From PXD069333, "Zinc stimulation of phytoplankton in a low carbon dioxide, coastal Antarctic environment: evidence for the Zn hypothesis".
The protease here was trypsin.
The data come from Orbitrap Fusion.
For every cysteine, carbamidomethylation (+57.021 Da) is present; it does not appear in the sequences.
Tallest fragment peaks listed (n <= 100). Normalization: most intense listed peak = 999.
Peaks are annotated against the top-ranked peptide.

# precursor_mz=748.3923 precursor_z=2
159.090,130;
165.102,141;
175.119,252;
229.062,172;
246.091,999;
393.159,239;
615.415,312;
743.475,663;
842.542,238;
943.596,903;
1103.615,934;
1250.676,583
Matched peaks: 175.119 is y1+, 615.415 is y5+, 743.475 is y6+, 842.542 is y7+, 943.596 is y8+, 1103.615 is y9+, 1250.676 is y10+, 246.091 is b2+, 393.159 is b3+, 229.062 is b2-NH3+
Proposed sequence: MNFCTVQTLLLR
Match confidence: confident, 99%
PTMs: only the fixed ones
Molecular formula: C65H110N18O18S2
Calculated mass: 1494.7687 Da
Precursor mass error: +0.9 ppm
Bonds covered: 7 of 11
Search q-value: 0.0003
Observed mass: 1494.770 Da